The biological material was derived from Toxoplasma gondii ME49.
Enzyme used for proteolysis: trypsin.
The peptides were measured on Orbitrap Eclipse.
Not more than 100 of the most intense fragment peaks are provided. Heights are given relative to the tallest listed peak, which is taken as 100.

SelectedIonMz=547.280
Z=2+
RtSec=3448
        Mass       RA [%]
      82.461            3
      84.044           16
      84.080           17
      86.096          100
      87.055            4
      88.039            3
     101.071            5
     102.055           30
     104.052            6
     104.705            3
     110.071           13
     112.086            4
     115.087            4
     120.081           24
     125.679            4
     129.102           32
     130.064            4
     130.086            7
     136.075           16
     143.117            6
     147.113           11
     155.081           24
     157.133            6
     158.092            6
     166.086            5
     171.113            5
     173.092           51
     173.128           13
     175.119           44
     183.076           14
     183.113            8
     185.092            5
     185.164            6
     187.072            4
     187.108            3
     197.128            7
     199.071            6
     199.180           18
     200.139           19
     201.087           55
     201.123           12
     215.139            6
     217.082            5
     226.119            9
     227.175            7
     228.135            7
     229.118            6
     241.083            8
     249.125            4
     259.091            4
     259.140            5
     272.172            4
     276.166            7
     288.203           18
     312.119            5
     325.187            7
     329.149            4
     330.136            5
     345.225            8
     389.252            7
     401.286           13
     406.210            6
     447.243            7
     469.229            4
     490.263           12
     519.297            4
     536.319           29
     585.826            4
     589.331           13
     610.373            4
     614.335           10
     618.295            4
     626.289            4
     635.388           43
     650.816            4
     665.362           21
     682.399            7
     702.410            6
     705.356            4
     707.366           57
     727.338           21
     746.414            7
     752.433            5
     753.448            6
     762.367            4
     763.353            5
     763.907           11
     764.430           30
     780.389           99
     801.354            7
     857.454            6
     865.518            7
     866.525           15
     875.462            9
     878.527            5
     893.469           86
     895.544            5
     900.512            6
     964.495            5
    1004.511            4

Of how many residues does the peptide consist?
Residue count: 9.

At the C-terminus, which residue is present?
R, arginine.

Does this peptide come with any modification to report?
Nope.

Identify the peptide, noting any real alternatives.
EAEESFLLR
Probability correct: 0.99

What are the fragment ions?
86.096 Imm-L/I, 893.469 y7, 201.087 b2, 173.092 a2, 175.119 y1, 635.388 y5, 764.430 y6, 102.055 a1, 120.081 Imm-F, 288.203 y2, 199.180 int. LL-CO, 84.044 Imm-E-H2O, 183.076 b2-H2O, 401.286 y3, 875.462 y7-H2O, 241.083 int. EE-H2O, 447.243 y7^2, 227.175 int. LL, 746.414 y6-H2O, 199.071 int. ES-H2O, 158.092 y1-NH3, 217.082 int. ES, 312.119 b3-H2O, 112.086 Imm-R-NH3, 259.091 int. EE

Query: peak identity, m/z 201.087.
m/z 201.087 represents b2, namely the first 2 residues (EA), charge 1+.

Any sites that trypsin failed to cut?
Count: 0.

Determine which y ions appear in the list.
y1, y2, y3, y5, y6 and y7.

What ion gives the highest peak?
m/z 86.096 corresponds to Imm-L/I, i.e. the immonium ion of leucine or isoleucine.